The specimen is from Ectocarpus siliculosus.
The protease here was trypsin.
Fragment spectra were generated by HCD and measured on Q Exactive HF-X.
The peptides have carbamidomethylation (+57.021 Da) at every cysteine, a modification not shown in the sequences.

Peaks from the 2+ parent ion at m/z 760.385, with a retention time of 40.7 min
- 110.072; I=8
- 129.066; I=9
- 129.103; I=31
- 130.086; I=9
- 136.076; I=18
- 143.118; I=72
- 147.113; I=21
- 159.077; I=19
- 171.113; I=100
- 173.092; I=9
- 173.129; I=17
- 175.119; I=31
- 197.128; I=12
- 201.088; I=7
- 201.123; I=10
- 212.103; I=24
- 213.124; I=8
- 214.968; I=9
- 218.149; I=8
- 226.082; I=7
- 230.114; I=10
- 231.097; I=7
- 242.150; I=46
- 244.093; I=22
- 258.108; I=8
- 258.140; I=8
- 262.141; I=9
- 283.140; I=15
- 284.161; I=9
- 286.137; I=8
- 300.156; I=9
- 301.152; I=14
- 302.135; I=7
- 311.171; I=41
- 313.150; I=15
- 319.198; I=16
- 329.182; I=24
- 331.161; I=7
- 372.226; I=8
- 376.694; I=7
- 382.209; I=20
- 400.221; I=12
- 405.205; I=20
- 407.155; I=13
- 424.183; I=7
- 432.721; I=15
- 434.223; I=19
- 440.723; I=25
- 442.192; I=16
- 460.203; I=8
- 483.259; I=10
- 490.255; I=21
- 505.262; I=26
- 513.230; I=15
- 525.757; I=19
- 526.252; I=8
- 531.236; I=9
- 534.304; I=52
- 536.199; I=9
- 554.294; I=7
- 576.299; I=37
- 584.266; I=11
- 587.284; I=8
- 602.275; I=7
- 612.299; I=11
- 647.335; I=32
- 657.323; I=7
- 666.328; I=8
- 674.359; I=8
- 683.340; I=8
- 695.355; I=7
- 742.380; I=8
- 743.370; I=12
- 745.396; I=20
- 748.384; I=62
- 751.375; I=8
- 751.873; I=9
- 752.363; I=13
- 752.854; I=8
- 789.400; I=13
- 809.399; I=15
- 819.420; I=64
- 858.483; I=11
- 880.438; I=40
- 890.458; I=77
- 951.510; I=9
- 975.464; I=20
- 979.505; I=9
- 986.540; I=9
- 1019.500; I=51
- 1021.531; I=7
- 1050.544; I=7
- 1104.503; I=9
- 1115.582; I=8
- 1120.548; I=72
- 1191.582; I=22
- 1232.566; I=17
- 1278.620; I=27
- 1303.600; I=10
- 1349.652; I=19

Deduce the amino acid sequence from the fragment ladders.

The 2+ precursor ion, m/z 760.385, has neutral mass 1518.755 Da.

Start at 19.018 (water plus a proton) and follow the y series from the C-terminus:
y1 147.113: +128.095 = K
y2 218.149: +71.036 = A
y3 319.198: +101.049 = T
y4 434.223: +115.025 = D
y5 505.262: +71.039 = A
y6 576.299: +71.037 = A
y7 647.335: +71.036 = A
y8 748.384: +101.049 = T
y9 819.420: +71.036 = A
y10 890.458: +71.038 = A
y11 1019.500: +129.042 = E
y12 1120.548: +101.048 = T
y13 1191.582: +71.034 = A
y14 1278.620: +87.038 = S
y15 1349.652: +71.032 = A
Last y ion to MH+: 170.11 = possibly A + V, or G + L/I

b ladder as read from the N-terminus, with a proton (1.007) as the base:
b2 171.113: +170.106 = possibly A + V, or G + L/I
b3 242.150: +71.037 = A
b4 329.182: +87.032 = S
b5 400.221: +71.039 = A

Putting the steps together: [170.106]ASATEAATAAADTAK. This is not a full sequence.

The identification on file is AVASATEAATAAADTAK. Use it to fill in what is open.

170.106 = AV (calculated 170.106)
The peptide's calculated mass is 1518.753 Da.

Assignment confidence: very high, 99%
Identified fragments: 147.113 (y1), 218.149 (y2), 319.198 (y3), 434.223 (y4), 505.262 (y5), 576.299 (y6), 647.335 (y7), 748.384 (y8), 819.420 (y9), 890.458 (y10), 1019.500 (y11), 1120.548 (y12), 1191.582 (y13), 1278.620 (y14), 1349.652 (y15), 171.113 (b2), 242.150 (b3), 329.182 (b4), 400.221 (b5), 129.103 (y1-H2O), 130.086 (y1-NH3), 201.123 (y2-NH3), 666.328 (y15-H2O++), 311.171 (b4-H2O), 382.209 (b5-H2O), 483.259 (b6-H2O), 612.299 (b7-H2O), 683.340 (b8-H2O), 143.118 (a2), 372.226 (a5), 751.375 (prec-H2O++), 751.873 (prec-NH3++), 159.077 (int. AS), 173.092 (int. AT), 201.088 (int. EA), 212.103 (int. ASA-H2O), 230.114 (int. ASA), 231.097 (int. TE), 258.108 (int. AAD), 302.135 (int. ATE), 331.161 (int. ASAT)